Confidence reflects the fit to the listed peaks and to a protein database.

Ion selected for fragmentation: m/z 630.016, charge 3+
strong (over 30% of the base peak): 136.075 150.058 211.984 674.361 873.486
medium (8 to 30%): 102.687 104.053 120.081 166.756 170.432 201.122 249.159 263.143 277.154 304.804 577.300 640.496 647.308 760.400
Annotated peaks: y5 577.300; y6 674.361; b5 647.308; b6 760.400; b7 873.486; a2 201.122; immonium F 120.081
Top candidate: DLRFDLIILDPPSFAR
Confidence: 0.90
Close rivals: none
Formula: C88H138N22O24; Calculated monoisotopic mass: 1887.0254 Da; Explained intensity: 45%; Bond coverage: 5 of 15; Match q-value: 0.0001; Observed mass: 1887.026 Da; Residues whose order the peaks leave open: D1-D5, I8-D10, P12-R16

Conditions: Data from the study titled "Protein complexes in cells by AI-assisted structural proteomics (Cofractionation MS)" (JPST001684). Species sampled: Bacillus subtilis subsp. subtilis str. 168. Recorded for this sample: strain: 168. The protease used was trypsin. Source instrument: Q Exactive.